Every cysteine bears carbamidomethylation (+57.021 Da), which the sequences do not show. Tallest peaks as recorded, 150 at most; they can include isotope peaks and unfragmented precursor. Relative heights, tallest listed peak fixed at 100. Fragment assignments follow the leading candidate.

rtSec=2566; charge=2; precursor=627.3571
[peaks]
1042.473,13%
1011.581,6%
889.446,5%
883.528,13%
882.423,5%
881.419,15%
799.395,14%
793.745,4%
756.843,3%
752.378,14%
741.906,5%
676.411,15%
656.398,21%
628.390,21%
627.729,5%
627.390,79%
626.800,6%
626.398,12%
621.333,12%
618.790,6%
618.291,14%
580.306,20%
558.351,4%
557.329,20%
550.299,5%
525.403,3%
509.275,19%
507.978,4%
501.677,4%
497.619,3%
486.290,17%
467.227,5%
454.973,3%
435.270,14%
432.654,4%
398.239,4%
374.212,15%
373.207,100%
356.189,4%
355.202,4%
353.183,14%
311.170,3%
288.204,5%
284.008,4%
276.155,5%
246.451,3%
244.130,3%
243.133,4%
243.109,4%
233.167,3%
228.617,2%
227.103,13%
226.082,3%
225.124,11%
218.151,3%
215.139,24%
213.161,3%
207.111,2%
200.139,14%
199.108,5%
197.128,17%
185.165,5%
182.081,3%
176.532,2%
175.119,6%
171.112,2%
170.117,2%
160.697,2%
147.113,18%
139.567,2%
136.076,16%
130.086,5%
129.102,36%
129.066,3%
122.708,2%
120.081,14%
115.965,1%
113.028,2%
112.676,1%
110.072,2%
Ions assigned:
373.207: y3
129.102: y1-H2O
215.139: a2
656.398: y6
580.306: b5-H2O
557.329: y5
147.113: y1
486.290: y4
374.212: y3 isotope
353.183: b3-H2O
883.528: y8
227.103: internal PE
225.124: b2-H2O
1011.581: y9
276.155: y2
185.165: internal LV-CO
130.086: y1-NH3
467.227: b4-H2O
199.108: internal PE-CO
356.189: internal LQN
243.109: internal QN
243.133: b2
398.239: internal NLVA
213.161: internal LV
171.112: internal VA
Match: ELQNLVAIPEK
Estimated probability: 0.99
Close rivals: -
Modified residues: none
Elemental formula: C56H96N14O18
Precursor error: -2.4 ppm
Intensity explained: 46%
Protein: bMERB domain-containing protein 1 (BMERB1, Q96MC5)
Stretches of unproven order: E1-L2, N4-L5
Looks chimeric with: EDKEMADFLR (2+, m/z 627.29): y1 175.119, y2 288.204, y3 435.270, y4 550.299, y5 621.333, y6 752.378, y7 881.419

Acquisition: The biological source of the sample is Homo sapiens. How were the ions fragmented? By HCD.